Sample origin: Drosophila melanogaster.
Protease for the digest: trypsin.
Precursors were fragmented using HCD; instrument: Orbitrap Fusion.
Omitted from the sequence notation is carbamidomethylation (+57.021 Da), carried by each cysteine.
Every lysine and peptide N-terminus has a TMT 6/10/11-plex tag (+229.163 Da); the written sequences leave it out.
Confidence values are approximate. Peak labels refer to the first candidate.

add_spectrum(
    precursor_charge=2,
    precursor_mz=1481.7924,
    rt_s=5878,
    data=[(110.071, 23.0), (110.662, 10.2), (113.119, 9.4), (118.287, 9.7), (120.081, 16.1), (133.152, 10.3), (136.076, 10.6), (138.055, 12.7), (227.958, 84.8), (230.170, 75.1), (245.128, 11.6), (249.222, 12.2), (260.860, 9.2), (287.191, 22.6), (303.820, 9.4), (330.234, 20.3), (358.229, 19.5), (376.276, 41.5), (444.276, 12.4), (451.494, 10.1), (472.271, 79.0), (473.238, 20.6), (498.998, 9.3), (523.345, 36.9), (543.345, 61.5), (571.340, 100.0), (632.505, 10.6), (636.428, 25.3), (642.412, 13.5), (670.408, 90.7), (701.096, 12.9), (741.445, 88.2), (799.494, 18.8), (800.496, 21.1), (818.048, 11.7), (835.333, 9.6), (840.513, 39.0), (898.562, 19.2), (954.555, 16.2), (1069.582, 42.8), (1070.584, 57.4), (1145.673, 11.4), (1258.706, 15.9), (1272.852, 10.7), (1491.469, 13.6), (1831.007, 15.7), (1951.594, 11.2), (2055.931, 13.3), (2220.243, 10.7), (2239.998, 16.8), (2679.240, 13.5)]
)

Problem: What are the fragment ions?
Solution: 376.276 y1 +K, 523.345 y2 +F, 636.428 y3 +L, 799.494 y4 +Y, 898.562 y5 +V, 287.191 b1 +G, 358.229 b2 +A, 472.271 b3 +N, 571.340 b4 +V, 670.408 b5 +V, 741.445 b6 +A, 840.513 b7 +V, 954.555 b8 +N, 1069.582 b9 +D, 1258.706 y8-CH4SO, 330.234 a2, 444.276 a3, 543.345 a4, 642.412 a5, 245.128 PF internal, 473.238 DPFI internal, 120.081 immonium F, 136.076 immonium Y, 230.170 cleaved tag, 1070.584 b9 13C

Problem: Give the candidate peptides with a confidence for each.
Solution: GANVVAVNDPFIDVNYM[+15.9949]VYLFK 99%

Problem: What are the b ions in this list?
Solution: b1, b2, b3, b4, b5, b6, b7, b8 and b9.